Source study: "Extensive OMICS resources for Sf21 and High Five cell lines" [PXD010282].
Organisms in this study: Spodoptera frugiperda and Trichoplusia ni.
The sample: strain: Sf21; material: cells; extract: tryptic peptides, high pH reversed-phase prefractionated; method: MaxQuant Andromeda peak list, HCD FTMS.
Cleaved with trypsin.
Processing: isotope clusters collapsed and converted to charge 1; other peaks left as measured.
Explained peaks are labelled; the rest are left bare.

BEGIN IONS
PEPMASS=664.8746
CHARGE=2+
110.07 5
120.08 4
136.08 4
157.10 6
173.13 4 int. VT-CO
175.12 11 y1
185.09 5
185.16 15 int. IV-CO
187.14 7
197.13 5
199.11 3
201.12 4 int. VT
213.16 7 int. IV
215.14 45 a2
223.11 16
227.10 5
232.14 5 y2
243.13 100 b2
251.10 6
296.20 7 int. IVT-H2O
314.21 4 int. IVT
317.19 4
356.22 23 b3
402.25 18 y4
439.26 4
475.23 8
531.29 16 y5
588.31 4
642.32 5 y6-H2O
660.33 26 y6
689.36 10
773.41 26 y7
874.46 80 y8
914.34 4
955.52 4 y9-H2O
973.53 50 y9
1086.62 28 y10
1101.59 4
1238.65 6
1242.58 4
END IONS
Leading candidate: LEIVTIEEGLGR (almost certain)
Formula: C58H101N15O20; Monoisotopic mass: 1327.7347 Da; Explained intensity: 81%; Backbone bonds with an ion: 9 of 11; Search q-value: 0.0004; Measured neutral mass: 1327.735 Da; Residues the ladder does not order: L1-E2, G9-L10